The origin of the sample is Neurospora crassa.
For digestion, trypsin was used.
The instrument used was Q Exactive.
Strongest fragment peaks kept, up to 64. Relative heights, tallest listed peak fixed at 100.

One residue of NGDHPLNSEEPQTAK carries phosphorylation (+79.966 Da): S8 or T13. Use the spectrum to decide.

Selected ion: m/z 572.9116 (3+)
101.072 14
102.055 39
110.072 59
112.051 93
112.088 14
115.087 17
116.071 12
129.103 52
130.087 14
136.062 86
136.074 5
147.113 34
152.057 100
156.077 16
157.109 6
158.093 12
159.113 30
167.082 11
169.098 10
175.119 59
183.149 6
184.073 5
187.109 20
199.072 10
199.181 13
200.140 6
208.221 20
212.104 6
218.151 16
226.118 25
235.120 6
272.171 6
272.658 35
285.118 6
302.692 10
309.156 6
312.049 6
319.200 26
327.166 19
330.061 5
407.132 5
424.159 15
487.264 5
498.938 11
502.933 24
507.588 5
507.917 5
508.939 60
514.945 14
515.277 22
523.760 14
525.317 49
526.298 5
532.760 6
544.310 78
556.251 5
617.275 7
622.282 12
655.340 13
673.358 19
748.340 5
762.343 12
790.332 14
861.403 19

The modification is on S8: NGDHPLNS(ph)EEPQTAK. y5++ at 272.658, y3+ at 319.200 and y5+ at 544.310 can be explained by S8 but not by T13.

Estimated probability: 0.99
Matched peaks:
ion	m/z
immonium Q	101.072
immonium E	102.055
immonium H	110.072
y1-H2O+	129.103
y1-NH3+	130.087
y1+	147.113
y2-H2O+	200.140
y2+	218.151
y5++	272.658
int PQT-H2O	309.156
y3+	319.200
int PQT	327.166
b4-NH3+	407.132
b4+	424.159
y5-H2O+	526.298
y5+	544.310
b6-NH3+	617.275
y6-H2O+	655.340
y6+	673.358
b7+	748.340